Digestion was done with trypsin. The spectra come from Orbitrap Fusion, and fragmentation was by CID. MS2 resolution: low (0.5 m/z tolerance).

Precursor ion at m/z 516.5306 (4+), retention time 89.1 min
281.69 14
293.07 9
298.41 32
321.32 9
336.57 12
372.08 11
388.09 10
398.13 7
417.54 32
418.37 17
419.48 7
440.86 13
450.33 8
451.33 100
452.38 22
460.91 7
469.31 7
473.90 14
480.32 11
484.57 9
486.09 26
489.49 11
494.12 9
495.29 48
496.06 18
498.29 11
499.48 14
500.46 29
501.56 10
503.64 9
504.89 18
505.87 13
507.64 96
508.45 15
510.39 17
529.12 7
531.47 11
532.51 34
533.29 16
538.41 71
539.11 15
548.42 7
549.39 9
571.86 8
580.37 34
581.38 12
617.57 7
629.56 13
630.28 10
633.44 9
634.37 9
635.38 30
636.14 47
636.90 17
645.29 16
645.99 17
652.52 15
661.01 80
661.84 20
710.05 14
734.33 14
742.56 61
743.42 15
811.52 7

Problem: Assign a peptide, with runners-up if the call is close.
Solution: [+304.2071]-ILNEM[+15.9949]RDQYEK[+304.2071] [confident]

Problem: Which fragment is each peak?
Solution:
451.33 y1
580.37 y2
571.86 y6^2+
710.05 y8^2+
531.47 b2
661.01 b8^2+
742.56 b9^2+
617.57 a3
645.29 y7^2+ or b3
452.38 y1 13C
581.38 y2 13C

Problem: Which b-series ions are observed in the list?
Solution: b2, b8 and b9.

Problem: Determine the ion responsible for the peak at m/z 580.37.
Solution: Peak at m/z 580.37, assigned y2: the last 2 residues (EK), charge 1+.